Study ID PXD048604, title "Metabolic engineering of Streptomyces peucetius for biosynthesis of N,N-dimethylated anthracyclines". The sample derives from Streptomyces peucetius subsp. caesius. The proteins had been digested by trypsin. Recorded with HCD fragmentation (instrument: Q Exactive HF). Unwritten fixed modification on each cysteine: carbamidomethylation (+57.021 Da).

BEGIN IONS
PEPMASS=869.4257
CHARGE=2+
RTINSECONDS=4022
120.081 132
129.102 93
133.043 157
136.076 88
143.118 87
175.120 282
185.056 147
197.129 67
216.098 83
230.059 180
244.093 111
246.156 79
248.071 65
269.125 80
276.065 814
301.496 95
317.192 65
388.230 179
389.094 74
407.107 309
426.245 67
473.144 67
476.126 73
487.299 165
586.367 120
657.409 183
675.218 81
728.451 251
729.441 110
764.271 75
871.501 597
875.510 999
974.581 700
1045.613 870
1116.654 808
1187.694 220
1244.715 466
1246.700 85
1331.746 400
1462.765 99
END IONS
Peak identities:
| m/z | ion |
|---|---|
| 175.120 | y1 |
| 246.156 | y2 |
| 317.192 | y3 |
| 388.230 | y4 |
| 487.299 | y5 |
| 586.367 | y6 |
| 657.409 | y7 |
| 728.451 | y8 |
| 875.510 | y9 |
| 974.581 | y10 |
| 1045.613 | y11 |
| 1116.654 | y12 |
| 1187.694 | y13 |
| 1244.715 | y14 |
| 1331.746 | y15 |
| 276.065 | b2 |
| 407.107 | b3 |
| 764.271 | b8 |
| 389.094 | b3-H2O |
| 476.126 | b4-H2O |
| 675.218 | b7-H2O |
| 133.043 | a1 |
| 248.071 | a2 |
| 216.098 | internal-SGA |
| 120.081 | Imm-F |
Proposed sequence: CDMSGAAAVFAAVVAAAR
Match probability: 0.99
Modifications: only the fixed ones
Calculated mass: 1736.8338 Da
Share of listed intensity explained: 79%
Backbone bonds with an ion: 16 of 17
Organism: Streptomyces peucetius
Residues the ladder does not order: C1-D2